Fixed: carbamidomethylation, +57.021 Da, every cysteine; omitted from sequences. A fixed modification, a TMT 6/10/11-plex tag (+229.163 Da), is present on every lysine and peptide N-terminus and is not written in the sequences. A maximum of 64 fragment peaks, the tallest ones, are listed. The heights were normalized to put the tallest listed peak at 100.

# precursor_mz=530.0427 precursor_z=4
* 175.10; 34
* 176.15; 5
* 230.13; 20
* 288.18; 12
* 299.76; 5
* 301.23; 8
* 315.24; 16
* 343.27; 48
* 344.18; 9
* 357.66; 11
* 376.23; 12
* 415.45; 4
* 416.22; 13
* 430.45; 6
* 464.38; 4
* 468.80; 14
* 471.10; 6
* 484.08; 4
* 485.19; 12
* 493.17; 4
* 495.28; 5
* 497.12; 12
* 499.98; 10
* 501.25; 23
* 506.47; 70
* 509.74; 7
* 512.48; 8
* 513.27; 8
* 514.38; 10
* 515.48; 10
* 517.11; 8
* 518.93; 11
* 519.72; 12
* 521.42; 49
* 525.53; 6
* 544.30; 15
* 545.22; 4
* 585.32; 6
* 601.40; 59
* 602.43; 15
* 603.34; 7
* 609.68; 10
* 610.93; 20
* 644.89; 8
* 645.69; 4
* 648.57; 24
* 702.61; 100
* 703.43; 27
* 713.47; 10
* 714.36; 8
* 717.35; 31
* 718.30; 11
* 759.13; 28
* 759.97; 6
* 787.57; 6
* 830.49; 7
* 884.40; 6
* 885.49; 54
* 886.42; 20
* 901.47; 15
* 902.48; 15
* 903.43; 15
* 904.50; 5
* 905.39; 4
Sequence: VRPCVVYGGADIGQQIR (0.99)
PTMs: only the fixed ones | Precursor mass error: +0.1 ppm | Explained intensity: 31% | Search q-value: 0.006 | Order not fixed by the main ion series: V1-R2, P3-A10
Assignments: 175.10 y_1; 288.18 y_2; 357.66 y_6^2+; 416.22 y_3; 485.19 b_2; 544.30 y_4; 545.22 y_4 13C; 601.40 y_5; 602.43 y_5 13C; 644.89 b_10^2+; 702.61 b_11^2+; 759.13 b_12^2+; 787.57 b_13^2+

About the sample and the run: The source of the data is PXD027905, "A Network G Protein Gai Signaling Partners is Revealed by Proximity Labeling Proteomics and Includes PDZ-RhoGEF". The sample was sourced from Homo sapiens. The study used BioID2 proximity labeling in intact cells to find proteins that selectively interact with the GTP-bound (active) form of Gαi1. Biotinylated proteins from cells expressing BioID2-tagged Gαi1 constructs, including a constitutively active mutant, were compared by TMT 10-plex quantitative proteomics. All conditions are multiplexed in one pooled, fractionated sample. The peptides come from proteins digested with trypsin. Acquired on Orbitrap Fusion with CID. The fragment scans are low resolution (about ±0.5 m/z).